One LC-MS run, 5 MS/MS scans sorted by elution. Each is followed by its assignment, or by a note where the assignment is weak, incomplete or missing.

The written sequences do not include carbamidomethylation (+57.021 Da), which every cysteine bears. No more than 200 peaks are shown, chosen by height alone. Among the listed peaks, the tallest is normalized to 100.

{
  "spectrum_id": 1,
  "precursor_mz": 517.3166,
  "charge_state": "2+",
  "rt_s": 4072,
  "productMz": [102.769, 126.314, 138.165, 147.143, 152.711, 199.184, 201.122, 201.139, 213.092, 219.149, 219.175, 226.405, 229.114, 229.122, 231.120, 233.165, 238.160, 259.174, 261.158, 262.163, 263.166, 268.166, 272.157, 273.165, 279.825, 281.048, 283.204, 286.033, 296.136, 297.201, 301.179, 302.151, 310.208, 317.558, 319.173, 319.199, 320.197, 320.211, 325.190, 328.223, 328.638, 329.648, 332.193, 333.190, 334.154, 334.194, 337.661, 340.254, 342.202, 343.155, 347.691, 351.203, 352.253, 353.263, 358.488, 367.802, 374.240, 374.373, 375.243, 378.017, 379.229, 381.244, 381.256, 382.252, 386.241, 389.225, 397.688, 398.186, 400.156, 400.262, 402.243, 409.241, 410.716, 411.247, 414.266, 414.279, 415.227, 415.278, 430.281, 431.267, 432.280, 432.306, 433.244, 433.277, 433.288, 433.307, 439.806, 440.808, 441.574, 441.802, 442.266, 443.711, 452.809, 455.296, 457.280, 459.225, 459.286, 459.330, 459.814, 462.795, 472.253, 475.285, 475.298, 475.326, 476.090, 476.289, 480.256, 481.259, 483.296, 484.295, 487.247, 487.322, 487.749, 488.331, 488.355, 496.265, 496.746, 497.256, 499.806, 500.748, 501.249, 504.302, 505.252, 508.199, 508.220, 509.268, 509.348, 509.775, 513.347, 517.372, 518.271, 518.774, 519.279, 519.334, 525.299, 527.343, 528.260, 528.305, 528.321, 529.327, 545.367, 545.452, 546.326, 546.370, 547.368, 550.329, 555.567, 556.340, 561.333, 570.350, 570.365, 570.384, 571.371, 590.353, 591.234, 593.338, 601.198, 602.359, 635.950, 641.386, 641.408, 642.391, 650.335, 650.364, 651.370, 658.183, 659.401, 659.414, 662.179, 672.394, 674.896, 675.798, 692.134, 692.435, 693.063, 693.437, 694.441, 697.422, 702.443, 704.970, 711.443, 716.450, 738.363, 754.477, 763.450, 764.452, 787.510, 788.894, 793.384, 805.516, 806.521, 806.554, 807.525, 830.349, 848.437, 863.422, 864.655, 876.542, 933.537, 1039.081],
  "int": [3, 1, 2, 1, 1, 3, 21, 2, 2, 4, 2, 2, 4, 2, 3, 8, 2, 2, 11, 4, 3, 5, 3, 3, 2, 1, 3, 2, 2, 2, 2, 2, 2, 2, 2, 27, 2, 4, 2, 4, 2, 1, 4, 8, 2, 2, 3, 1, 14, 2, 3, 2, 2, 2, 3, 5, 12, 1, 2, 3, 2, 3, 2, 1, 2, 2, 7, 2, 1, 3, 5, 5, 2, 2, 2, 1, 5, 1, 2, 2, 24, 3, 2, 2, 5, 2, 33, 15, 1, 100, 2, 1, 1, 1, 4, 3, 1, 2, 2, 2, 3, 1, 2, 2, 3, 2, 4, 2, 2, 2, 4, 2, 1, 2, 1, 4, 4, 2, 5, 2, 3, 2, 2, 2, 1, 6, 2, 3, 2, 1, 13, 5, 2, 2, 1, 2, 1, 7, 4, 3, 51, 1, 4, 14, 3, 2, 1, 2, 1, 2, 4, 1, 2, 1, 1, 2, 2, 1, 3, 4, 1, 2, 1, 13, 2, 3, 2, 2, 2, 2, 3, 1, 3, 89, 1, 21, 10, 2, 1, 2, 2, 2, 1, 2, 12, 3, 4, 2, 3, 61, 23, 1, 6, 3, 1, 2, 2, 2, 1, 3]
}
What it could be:
  DLLFILTAK (confidence 99%)
PTMs: none | Theoretical neutral mass: 1032.6219 Da | Bond coverage: 6 of 8 | Residues whose order the peaks leave open: T7-K9
Peaks accounted for: 319.199 y3 | 432.280 y4 | 545.367 y5 | 692.435 y6 | 805.516 y7 | 459.814 y8++ | 229.114 b2 | 342.202 b3 | 602.359 b5 | 414.266 y4-H2O | 787.510 y7-H2O | 697.422 b6-H2O | 201.122 a2 | 233.165 int. LF-CO | 261.158 int. LF | 328.223 int. ILT | 262.163 int. LF M+1 | 546.370 y5 M+1 | 693.437 y6 M+1 | 694.441 y6 M+2 | 806.521 y7 M+1 | 807.525 y7 M+2

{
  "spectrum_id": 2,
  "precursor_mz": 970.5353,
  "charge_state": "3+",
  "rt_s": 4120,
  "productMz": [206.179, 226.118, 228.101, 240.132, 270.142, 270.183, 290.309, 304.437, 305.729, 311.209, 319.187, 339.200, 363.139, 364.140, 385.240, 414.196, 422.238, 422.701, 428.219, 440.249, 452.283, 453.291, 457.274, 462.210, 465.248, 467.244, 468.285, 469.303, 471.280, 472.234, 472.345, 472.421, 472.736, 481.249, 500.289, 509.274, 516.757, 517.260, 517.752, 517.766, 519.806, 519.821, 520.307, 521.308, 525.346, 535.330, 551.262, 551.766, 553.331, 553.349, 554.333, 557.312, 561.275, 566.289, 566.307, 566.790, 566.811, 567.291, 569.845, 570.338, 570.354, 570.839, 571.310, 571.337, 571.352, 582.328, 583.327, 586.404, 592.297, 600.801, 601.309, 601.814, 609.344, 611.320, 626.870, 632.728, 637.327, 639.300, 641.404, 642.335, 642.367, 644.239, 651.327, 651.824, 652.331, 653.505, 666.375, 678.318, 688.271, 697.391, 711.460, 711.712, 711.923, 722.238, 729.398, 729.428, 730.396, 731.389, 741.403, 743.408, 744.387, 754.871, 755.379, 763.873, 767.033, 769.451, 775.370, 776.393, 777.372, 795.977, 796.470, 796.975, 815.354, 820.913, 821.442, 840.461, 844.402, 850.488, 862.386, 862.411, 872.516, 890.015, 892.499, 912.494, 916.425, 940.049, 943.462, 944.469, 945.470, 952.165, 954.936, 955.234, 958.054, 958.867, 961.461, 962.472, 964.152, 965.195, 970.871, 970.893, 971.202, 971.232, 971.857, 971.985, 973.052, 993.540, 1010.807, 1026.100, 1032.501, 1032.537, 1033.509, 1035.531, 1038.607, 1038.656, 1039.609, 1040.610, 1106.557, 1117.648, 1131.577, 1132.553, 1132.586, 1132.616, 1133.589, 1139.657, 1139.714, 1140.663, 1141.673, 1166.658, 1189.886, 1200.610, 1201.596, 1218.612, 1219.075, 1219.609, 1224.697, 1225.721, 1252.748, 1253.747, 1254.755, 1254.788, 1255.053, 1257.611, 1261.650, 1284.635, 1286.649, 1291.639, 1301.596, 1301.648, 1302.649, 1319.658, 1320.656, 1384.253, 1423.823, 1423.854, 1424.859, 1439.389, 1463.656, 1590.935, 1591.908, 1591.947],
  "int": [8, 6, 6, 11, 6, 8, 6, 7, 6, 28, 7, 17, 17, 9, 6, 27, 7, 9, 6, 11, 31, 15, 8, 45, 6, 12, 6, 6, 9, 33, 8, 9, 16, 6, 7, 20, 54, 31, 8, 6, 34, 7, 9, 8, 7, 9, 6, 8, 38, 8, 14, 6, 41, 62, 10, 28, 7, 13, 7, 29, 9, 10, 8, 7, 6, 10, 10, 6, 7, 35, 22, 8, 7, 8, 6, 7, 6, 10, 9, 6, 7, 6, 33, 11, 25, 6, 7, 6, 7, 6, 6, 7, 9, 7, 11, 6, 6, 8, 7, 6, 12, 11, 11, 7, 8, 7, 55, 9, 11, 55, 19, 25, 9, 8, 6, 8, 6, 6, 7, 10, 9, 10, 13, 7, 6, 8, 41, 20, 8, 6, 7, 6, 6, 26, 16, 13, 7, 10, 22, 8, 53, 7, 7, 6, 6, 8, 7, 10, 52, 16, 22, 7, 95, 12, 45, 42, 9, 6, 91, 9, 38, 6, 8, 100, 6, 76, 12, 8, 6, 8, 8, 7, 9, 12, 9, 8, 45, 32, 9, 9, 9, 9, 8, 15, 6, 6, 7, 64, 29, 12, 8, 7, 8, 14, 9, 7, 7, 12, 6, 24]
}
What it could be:
  [Gln->pyro-Glu]-QNHVVDVSVAVSTPAGLITPIVFNAHIK (confidence 99%)
PTMs: cyclisation to pyroglutamate on the N-terminus | Theoretical neutral mass: 2908.5811 Da | Bond coverage: 19 of 27 | Residues whose order the peaks leave open: Q1-H3, P14-A15, G16-L17, I21-V22, A25-K28
Peaks accounted for: 468.285 y4 | 582.328 y5 | 729.398 y6 | 471.280 y8++ | 1038.607 y9 | 519.806 y9++ | 1139.657 y10 | 570.338 y10++ | 1252.748 y11 | 626.870 y11++ | 711.923 y13++ | 1590.935 y15 | 795.977 y15++ | 890.015 y17++ | 1117.648 y22++ | 1224.697 y24++ | 363.139 b3 | 462.210 b4 | 561.275 b5 | 775.370 b7 | 862.411 b8 | 961.461 b9 | 1032.501 b10 | 516.757 b10++ | 1131.577 b11 | 566.289 b11++ | 1218.612 b12 | 1319.658 b13 | 744.387 b15++ | 1166.658 y23-NH3++ | 844.402 b8-H2O | 422.701 b8-H2O++ | 943.462 b9-H2O | 472.234 b9-H2O++ | 1200.610 b12-H2O | 1201.596 b12-NH3 | 600.801 b12-H2O++ | 1301.648 b13-H2O | 651.327 b13-H2O++ | 763.873 b16-H2O++ | 820.913 b17-NH3++ | 226.118 int. PAG | 270.183 int. VAV | 339.200 int. PAGL | 452.283 int. PAGLI | 553.331 int. PAGLIT | 364.140 b3 M+1 | 472.736 b9-H2O++ M+1 | 517.260 b10++ M+1 | 517.766 b10++ M+2 | 520.307 y9++ M+1 | 554.333 int. PAGLIT M+1 | 566.790 b11++ M+1 | 567.291 b11++ M+2 | 570.839 y10++ M+1 | 571.337 y10++ M+2 | 651.824 b13-H2O++ M+1 | 730.396 y6 M+1 | 944.469 b9-H2O M+1 | 945.470 b9-H2O M+2 | 962.472 b9 M+1 | 1033.509 b10 M+1 | 1039.609 y9 M+1 | 1040.610 y9 M+2 | 1132.586 b11 M+1 | 1133.589 b11 M+2 | 1140.663 y10 M+1 | 1141.673 y10 M+2 | 1253.747 y11 M+1 | 1254.755 y11 M+2 | 1302.649 b13-H2O M+1 | 1320.656 b13 M+1

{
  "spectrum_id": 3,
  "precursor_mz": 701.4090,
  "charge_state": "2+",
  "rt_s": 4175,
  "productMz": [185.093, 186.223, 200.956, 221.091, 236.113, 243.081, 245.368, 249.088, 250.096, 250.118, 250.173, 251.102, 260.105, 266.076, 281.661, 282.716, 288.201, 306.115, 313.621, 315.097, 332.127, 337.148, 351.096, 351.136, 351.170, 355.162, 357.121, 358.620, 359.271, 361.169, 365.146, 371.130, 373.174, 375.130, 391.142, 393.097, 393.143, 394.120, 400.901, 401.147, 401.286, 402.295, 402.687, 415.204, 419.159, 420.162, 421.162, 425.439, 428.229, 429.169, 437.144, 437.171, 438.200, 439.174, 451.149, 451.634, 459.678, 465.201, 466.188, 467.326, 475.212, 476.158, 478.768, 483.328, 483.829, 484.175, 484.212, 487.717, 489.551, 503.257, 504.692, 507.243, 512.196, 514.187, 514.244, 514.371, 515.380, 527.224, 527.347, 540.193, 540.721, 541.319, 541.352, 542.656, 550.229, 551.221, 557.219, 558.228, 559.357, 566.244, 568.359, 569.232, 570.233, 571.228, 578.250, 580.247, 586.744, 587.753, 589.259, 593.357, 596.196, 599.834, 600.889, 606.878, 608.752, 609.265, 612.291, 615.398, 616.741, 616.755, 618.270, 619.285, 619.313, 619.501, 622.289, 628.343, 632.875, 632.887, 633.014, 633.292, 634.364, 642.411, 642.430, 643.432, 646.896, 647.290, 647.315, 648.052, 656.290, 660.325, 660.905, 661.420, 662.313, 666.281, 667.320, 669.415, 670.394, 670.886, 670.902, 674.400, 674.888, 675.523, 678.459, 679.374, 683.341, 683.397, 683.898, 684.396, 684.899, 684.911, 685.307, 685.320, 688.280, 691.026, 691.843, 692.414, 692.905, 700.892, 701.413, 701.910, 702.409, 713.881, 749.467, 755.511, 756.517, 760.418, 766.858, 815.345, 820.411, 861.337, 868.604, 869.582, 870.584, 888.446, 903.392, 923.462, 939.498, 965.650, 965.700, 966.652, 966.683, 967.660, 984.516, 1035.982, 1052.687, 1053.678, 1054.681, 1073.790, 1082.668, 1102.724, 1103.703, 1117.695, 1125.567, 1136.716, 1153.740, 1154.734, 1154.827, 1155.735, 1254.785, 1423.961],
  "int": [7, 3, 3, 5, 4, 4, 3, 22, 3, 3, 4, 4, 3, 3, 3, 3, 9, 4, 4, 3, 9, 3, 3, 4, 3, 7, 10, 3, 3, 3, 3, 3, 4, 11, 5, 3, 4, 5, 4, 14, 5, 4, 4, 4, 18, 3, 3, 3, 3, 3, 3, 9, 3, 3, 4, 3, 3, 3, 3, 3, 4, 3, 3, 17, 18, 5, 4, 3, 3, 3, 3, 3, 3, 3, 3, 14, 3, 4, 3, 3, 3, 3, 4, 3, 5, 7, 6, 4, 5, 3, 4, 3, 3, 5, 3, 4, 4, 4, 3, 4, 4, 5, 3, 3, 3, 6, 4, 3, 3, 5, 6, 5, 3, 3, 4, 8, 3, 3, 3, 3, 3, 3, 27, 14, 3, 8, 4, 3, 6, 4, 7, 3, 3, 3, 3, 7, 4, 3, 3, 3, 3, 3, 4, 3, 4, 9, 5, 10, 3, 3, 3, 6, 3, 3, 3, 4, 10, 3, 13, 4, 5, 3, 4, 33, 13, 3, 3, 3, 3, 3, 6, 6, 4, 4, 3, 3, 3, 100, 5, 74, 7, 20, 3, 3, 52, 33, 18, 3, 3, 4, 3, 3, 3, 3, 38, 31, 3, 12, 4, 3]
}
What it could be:
  M[Oxidation]TTSPILQLLLR (confidence 99%)
PTMs: oxidation on M1 | Theoretical neutral mass: 1400.8061 Da | Bond coverage: 10 of 11 | Residues whose order the peaks leave open: L11-R12
Peaks accounted for: 288.201 y2 | 401.286 y3 | 514.371 y4 | 642.430 y5 | 755.511 y6 | 868.604 y7 | 965.650 y8 | 483.328 y8++ | 1052.687 y9 | 1153.740 y10 | 1254.785 y11 | 249.088 b2 | 437.171 b4 | 647.315 b6 | 888.446 b8 | 1136.716 y10-NH3 | 568.359 y10-H2O++ | 185.093 b2-CH4SO | 332.127 b3-H2O | 373.174 b4-CH4SO | 419.159 b4-H2O | 984.516 b9-NH3 | 221.091 a2 | 619.313 a6 | 669.415 prec-CH4SO++ | 692.414 prec-H2O++ | 692.905 prec-NH3++ | 701.413 prec++ | 678.459 int. PILQLL | 420.162 b4-H2O M+1 | 483.829 y8++ M+1 | 643.432 y5 M+1 | 701.910 prec++ M+1 | 702.409 prec++ M+2 | 756.517 y6 M+1 | 966.652 y8 M+1 | 967.660 y8 M+2 | 1154.734 y10 M+1 | 1155.735 y10 M+2

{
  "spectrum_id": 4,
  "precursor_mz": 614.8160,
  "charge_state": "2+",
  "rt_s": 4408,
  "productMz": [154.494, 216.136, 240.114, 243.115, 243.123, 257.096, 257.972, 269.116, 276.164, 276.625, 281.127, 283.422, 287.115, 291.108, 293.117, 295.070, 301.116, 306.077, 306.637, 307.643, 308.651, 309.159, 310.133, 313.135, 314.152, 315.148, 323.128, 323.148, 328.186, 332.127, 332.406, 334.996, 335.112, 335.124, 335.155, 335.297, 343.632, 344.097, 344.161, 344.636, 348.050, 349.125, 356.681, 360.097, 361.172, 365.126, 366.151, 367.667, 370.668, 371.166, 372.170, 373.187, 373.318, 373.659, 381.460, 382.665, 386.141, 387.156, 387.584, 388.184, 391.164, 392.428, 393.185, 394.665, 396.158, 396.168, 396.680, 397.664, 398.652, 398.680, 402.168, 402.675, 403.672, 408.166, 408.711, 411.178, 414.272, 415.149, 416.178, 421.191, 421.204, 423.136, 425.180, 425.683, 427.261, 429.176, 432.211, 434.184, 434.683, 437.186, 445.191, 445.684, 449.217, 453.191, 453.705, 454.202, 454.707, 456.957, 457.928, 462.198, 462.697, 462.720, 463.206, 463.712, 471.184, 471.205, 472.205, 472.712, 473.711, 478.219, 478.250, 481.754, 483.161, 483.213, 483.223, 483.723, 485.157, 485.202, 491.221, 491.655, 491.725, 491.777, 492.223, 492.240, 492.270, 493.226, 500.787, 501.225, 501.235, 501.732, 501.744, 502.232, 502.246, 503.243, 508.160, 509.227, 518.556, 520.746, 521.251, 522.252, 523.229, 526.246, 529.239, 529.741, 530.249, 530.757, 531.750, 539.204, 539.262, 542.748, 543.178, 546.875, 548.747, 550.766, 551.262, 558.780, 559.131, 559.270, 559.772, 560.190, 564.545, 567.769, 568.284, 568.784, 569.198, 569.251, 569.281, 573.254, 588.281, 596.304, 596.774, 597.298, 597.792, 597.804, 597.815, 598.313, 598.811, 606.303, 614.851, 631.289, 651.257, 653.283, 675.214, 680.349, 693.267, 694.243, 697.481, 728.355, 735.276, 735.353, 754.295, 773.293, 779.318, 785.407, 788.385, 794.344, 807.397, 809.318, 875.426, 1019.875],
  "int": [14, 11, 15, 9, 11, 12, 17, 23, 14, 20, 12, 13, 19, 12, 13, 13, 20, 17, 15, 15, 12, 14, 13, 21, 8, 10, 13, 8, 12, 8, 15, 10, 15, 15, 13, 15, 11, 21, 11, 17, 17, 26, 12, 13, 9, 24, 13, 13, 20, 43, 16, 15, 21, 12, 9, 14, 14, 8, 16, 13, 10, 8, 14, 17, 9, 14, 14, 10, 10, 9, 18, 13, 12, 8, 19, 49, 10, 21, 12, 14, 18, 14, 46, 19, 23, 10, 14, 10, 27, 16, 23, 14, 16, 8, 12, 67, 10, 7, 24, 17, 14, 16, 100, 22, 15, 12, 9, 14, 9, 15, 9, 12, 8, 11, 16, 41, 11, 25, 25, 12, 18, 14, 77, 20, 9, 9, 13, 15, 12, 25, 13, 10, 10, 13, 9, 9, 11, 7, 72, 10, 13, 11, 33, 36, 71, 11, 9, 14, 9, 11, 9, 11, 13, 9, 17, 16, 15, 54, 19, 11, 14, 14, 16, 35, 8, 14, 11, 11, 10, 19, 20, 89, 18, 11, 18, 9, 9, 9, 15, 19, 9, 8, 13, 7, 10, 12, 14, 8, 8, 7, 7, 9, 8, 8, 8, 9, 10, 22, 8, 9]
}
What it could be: unknown

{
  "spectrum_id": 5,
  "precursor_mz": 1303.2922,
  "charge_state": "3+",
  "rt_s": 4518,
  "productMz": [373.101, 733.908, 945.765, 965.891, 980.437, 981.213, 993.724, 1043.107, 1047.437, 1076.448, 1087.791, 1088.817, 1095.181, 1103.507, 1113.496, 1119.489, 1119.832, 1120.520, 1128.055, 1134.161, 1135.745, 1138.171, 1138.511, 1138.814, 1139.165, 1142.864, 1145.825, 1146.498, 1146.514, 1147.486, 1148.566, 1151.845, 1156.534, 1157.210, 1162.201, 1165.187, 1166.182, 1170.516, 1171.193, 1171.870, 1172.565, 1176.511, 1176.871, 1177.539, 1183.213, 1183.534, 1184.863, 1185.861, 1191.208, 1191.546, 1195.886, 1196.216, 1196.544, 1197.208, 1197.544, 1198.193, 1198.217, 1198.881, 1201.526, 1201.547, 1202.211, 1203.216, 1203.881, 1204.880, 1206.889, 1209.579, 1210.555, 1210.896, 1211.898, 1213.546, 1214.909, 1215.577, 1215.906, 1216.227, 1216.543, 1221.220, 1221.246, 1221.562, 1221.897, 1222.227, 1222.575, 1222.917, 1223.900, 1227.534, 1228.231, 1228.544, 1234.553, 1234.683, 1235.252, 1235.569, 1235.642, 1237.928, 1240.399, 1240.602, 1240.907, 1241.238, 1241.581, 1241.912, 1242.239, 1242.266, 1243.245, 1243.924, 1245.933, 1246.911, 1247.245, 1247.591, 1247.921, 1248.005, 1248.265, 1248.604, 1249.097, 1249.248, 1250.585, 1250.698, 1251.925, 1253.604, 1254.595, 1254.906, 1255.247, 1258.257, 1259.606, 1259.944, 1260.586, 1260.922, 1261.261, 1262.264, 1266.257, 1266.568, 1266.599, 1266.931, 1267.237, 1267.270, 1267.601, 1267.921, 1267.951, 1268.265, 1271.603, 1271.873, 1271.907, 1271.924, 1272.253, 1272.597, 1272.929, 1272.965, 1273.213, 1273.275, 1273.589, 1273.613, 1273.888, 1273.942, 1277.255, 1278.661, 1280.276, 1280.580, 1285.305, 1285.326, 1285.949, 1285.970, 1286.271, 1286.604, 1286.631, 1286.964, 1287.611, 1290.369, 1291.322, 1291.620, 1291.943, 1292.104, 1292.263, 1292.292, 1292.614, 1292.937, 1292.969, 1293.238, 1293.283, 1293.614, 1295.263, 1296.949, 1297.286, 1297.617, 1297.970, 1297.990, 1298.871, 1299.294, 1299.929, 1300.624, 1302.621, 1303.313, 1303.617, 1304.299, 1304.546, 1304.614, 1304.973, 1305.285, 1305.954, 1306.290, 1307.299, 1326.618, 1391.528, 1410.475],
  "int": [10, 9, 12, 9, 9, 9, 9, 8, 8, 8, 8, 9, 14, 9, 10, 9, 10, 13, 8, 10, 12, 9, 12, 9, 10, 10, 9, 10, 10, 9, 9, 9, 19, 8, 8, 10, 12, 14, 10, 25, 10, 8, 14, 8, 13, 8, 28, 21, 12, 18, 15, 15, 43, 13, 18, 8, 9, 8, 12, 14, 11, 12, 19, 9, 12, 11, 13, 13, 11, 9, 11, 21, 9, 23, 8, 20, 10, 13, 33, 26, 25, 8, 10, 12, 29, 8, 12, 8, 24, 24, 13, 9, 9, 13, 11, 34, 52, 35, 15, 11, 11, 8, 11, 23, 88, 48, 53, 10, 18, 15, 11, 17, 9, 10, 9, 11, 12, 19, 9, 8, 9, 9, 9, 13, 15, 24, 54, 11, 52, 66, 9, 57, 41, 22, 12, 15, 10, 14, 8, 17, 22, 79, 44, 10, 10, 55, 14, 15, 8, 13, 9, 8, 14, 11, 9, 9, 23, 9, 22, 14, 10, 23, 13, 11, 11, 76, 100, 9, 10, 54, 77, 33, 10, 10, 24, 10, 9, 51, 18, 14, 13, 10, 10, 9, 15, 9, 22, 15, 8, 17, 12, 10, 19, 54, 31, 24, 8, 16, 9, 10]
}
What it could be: none found

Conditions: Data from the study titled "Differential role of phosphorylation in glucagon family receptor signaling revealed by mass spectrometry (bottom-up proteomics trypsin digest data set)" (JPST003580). The sample derives from Homo sapiens. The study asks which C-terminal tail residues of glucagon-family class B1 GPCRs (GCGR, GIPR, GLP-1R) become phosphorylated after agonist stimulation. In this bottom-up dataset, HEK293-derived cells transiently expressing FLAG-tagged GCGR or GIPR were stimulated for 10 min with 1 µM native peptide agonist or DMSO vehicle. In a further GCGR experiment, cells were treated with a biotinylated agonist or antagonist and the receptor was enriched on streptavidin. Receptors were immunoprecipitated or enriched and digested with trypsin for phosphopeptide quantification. The sample: strain: FreeStyle 293-F; material: cells; treatment: vehicle (DMSO); time: 10 min. Proteins were digested with trypsin.